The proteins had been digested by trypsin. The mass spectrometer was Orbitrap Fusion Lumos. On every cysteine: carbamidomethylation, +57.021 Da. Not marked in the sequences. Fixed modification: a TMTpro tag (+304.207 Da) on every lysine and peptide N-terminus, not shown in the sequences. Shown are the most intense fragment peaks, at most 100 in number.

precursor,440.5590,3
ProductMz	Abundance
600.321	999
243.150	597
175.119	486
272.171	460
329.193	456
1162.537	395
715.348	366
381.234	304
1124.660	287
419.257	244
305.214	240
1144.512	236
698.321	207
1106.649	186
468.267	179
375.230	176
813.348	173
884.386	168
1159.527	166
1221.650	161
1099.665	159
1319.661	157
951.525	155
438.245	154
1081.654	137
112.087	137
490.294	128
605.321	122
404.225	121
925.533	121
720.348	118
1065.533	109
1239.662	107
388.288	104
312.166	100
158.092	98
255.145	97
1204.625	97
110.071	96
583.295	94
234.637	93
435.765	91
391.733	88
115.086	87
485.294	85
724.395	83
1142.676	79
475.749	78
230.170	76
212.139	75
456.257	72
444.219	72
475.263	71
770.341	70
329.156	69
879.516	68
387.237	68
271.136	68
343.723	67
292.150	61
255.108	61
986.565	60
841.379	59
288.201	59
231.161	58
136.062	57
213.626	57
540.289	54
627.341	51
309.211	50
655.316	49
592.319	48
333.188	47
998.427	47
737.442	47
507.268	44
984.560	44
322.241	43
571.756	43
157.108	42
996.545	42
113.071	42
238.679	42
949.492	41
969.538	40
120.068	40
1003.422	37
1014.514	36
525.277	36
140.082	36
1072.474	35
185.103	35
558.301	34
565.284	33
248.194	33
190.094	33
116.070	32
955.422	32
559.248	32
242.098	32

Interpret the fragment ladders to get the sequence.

The 3+ precursor ion, m/z 440.5590, has neutral mass 1318.655 Da.

We read the y series from the C-terminus, starting from water plus a proton (19.018):
y1 175.119: +156.101 = R
y2 272.171: +97.052 = P
y3 329.193: +57.022 = G
y4 485.294: +156.101 = R
y5 600.321: +115.027 = D
y6 715.348: +115.027 = D
Remainder from the last y ion to MH+: 604.31 = a gap (could be H + Y, or N + W, after taking off the terminal +304.21, in either order)

b series (read from the N-terminus; start 1.007, a proton):
b1 419.257: +418.250 = N with the terminal +304.21
b2 490.294: +71.037 = A
b3 605.321: +115.027 = D
b4 720.348: +115.027 = D

Matched peptide: NADDDRGPR. Calculated mass: 1318.655 Da.

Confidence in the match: 99%
Annotation:
- 112.087: imm(R-NH3)
- 157.108: y1-H2O
- 158.092: y1-NH3
- 175.119: y1
- 234.637: y4-NH3^2+
- 243.150: y4^2+
- 255.145: y2-NH3
- 272.171: y2
- 292.150: y5-NH3^2+
- 305.214: tag ion
- 312.166: y3-NH3
- 329.156: int DRG
- 329.193: y3
- 419.257: b1
- 468.267: y4-NH3
- 485.294: y4
- 490.294: b2
- 583.295: y5-NH3
- 600.321: y5
- 605.321: b3
- 698.321: y6-NH3
- 715.348: y6
- 720.348: b4
- 813.348: y7-NH3
- 884.386: y8-NH3
- 1319.661: parent